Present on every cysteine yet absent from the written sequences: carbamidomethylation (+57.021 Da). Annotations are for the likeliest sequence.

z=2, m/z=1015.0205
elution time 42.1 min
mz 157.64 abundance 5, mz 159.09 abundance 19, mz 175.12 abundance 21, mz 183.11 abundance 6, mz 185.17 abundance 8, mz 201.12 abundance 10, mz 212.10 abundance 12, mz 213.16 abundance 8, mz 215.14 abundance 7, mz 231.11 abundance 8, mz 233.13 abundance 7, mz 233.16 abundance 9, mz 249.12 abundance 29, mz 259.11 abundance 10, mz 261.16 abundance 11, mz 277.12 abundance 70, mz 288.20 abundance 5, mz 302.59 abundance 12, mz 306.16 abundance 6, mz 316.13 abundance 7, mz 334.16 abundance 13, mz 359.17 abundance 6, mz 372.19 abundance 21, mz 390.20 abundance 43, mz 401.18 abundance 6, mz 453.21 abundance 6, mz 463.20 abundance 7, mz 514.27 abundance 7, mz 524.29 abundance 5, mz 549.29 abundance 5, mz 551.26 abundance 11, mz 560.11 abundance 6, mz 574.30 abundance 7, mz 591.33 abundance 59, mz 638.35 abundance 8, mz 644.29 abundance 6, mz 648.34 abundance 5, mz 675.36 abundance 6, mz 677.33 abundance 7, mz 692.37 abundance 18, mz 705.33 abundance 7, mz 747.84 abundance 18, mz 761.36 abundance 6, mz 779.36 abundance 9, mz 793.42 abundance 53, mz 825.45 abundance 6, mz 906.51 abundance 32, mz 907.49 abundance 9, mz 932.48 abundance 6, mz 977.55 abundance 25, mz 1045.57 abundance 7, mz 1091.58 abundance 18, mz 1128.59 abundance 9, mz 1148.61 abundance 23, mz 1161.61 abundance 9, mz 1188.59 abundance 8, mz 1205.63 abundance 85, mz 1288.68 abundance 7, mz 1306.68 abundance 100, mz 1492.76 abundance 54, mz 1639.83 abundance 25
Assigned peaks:
| m/z | ion |
|---|---|
| 175.12 | y1+ |
| 591.33 | y5+ |
| 692.37 | y6+ |
| 793.42 | y7+ |
| 906.51 | y8+ |
| 977.55 | y9+ |
| 1091.58 | y10+ |
| 1148.61 | y11+ |
| 1205.63 | y12+ |
| 1306.68 | y13+ |
| 1492.76 | y14+ |
| 1639.83 | y15+ |
| 277.12 | b2+ |
| 390.20 | b3+ |
| 574.30 | y5-NH3+ |
| 675.36 | y6-NH3+ |
| 1288.68 | y13-H2O+ |
| 259.11 | b2-H2O+ |
| 372.19 | b3-H2O+ |
| 249.12 | a2+ |
| 215.14 | internal IT |
| 233.16 | internal FL-CO |
| 261.16 | internal FL |
| 306.16 | internal FW-CO |
| 334.16 | internal FW |
| 159.09 | W immonium |
Rank 1: EFLFWTGGNAITTPATFR
Estimated confidence: 90%
Elemental formula: C96H137N23O26; Calculated mass: 2028.0105 Da; Precursor error: +7.8 ppm; Matched intensity: 74%; Precursor neutral mass: 2028.026 Da

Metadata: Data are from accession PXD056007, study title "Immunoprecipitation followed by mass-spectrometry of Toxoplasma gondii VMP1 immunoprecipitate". Biological source: Toxoplasma gondii RH. Sample details: strain: RH TIR1; material: tachyzoites grown in human foreskin fibroblasts; genotype: VMP1 auxin-inducible degron, HA-tagged; treatment: no auxin (IAA); time: 48 h post-infection; extract: anti-HA immunoprecipitate. Proteolysis: trypsin. Run on Q Exactive HF, fragmented with HCD.